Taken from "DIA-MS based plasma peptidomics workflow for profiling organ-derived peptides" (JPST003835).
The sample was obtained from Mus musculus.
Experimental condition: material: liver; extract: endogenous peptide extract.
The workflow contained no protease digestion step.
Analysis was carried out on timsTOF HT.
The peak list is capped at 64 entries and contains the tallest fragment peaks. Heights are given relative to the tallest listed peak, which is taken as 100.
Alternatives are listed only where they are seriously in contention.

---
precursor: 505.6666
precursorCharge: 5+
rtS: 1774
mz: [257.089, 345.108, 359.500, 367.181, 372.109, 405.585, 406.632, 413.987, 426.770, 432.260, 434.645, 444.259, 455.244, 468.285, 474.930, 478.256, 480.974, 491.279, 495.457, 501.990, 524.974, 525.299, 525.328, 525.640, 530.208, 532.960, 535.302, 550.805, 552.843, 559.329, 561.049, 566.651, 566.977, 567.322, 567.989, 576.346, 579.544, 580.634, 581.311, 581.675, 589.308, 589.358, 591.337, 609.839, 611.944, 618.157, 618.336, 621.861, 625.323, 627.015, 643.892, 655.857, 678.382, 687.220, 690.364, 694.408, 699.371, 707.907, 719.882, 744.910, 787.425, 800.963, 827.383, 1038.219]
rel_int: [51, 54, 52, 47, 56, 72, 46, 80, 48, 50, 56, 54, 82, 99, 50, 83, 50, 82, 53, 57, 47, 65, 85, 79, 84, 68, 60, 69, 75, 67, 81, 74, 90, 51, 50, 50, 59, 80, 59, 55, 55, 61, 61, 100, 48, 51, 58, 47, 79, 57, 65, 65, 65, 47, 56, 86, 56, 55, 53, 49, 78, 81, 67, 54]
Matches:
- TQYKLQLKSQEMHSLQLKACF (low)
- SNTSTSTINRVHPSPASTVVTPTAV (very low)
The fragments do not clearly separate these candidates.
Precursor neutral mass: 2523.297 Da
Peak assignments (first sequence): y8^2 = 455.244 | y5 = 581.311 | y10^2 = 589.308 | b10^2 = 609.839